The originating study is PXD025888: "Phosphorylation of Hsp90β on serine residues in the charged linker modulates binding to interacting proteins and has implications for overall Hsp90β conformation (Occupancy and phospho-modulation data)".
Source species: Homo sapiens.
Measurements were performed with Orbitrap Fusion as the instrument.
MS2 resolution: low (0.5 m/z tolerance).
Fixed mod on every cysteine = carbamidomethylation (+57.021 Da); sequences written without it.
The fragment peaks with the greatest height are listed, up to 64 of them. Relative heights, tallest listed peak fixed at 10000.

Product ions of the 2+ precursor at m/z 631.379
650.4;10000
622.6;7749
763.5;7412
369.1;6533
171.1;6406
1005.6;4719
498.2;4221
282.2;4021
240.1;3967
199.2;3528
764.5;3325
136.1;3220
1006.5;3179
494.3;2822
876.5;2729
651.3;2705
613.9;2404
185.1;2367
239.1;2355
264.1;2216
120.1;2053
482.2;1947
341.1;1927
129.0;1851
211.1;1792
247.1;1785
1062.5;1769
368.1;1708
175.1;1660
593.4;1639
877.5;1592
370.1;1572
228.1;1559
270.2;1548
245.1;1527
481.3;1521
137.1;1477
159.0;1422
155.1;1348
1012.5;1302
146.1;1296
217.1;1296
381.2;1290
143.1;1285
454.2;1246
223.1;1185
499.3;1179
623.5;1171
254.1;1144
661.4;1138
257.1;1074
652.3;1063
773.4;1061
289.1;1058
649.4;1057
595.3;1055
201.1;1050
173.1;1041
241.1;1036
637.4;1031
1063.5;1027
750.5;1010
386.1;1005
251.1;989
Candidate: QQEILGVLVPR(+10) (confident)
PTMs: a heavy SILAC label on R11 | Chemical formula: C50[13C]6H98N12[15N]4O16 | Theoretical neutral mass: 1260.7429 Da | Share of listed intensity explained: 55% | Cleavages seen: 9 of 10 | Measured neutral mass: 1260.743 Da | Order not fixed by the main ion series: none
Explained peaks: y1 = 185.1; b2-H2O = 239.1; b2-NH3 = 240.1; b2 = 257.1; y2-H2O = 264.1; y2 = 282.2; b3-H2O = 368.1; b3-NH3 = 369.1; b3-NH3 13C = 370.1; y3 = 381.2; b3 = 386.1; b4-H2O = 481.3; b4-NH3 = 482.2; y4 = 494.3; b4 = 499.3; y5 = 593.4; b5-NH3 = 595.3; prec-H2O²⁺ = 622.6; y6 = 650.4; b7-H2O = 750.5; y7 = 763.5; y7 13C = 764.5; y8 = 876.5; y8 13C = 877.5; y9 = 1005.6; y9 13C = 1006.5